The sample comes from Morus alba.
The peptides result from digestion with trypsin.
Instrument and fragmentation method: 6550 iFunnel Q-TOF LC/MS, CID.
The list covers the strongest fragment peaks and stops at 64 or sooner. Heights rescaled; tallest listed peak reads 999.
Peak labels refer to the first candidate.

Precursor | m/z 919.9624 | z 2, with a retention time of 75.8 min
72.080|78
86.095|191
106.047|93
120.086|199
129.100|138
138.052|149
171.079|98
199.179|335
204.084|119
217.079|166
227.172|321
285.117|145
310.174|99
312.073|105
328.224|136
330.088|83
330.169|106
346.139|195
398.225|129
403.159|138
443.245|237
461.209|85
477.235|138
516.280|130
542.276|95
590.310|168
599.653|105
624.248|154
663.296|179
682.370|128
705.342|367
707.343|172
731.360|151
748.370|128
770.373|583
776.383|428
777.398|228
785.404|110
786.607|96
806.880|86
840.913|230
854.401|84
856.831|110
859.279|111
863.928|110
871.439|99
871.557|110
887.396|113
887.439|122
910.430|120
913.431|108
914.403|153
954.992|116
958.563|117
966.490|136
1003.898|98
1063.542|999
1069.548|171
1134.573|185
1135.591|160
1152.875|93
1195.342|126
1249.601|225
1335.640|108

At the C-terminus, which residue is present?
Lysine [K].

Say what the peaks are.
ion	m/z
y2	310.174
y6	770.373
y8	966.490
y9	1063.542
y10	1134.573
y11	1249.601
y14^2+	806.880
b2	227.172
b4	443.245
b5	590.310
b6	705.342
b7	776.383
b10	1069.548
y1-H2O	129.100
y15-H2O^2+	854.401
a2	199.179
a3	328.224
internal ES	217.079
internal LESF	477.235
imm V	72.080
imm L/I	86.095

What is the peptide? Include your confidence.
  ILESFDAPPVPSFEYK (99%)

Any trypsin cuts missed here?
It has none.